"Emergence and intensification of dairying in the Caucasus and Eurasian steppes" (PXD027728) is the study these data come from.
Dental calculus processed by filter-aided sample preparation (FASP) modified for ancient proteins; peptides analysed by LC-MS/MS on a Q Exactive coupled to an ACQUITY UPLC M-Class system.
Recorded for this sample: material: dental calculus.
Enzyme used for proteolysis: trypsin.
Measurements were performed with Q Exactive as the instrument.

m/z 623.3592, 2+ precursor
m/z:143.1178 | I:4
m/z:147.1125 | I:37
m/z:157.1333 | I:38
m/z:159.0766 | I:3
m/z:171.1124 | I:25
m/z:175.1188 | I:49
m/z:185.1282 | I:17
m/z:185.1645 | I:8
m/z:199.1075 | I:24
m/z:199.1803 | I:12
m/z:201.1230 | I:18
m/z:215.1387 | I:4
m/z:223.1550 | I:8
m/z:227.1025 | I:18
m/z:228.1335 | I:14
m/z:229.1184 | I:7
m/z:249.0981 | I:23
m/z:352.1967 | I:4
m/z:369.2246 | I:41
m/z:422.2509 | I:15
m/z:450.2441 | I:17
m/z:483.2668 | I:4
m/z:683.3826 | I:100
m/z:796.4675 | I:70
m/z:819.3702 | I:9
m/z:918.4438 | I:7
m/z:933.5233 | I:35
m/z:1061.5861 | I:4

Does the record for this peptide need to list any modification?
The answer is no.

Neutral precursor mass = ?
1244.704 Da, calculated as (m/z − 1.00728) × 2.

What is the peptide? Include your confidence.
AIQHISLNPPR - 0.99

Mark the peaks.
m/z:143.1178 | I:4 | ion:n/a
m/z:147.1125 | I:37 | ion:n/a
m/z:157.1333 | I:38 | ion:a2
m/z:159.0766 | I:3 | ion:n/a
m/z:171.1124 | I:25 | ion:n/a
m/z:175.1188 | I:49 | ion:y1
m/z:185.1282 | I:17 | ion:b2
m/z:185.1645 | I:8 | ion:n/a
m/z:199.1075 | I:24 | ion:n/a
m/z:199.1803 | I:12 | ion:n/a
m/z:201.1230 | I:18 | ion:internal IS
m/z:215.1387 | I:4 | ion:n/a
m/z:223.1550 | I:8 | ion:n/a
m/z:227.1025 | I:18 | ion:n/a
m/z:228.1335 | I:14 | ion:internal LN
m/z:229.1184 | I:7 | ion:n/a
m/z:249.0981 | I:23 | ion:n/a
m/z:352.1967 | I:4 | ion:y3-NH3
m/z:369.2246 | I:41 | ion:y3
m/z:422.2509 | I:15 | ion:a4
m/z:450.2441 | I:17 | ion:b4
m/z:483.2668 | I:4 | ion:y4
m/z:683.3826 | I:100 | ion:y6
m/z:796.4675 | I:70 | ion:y7
m/z:819.3702 | I:9 | ion:n/a
m/z:918.4438 | I:7 | ion:n/a
m/z:933.5233 | I:35 | ion:y8
m/z:1061.5861 | I:4 | ion:y9

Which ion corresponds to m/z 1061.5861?
The peak at m/z 1061.5861 is y9: the last 9 residues (QHISLNPPR), charge 1+.

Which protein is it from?
Eosinophil cationic protein (RNASE3, P12724), residues 39 to 49.

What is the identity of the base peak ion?
The peak at m/z 683.3826 comes from y6, that is, the last 6 residues (SLNPPR), charge 1+.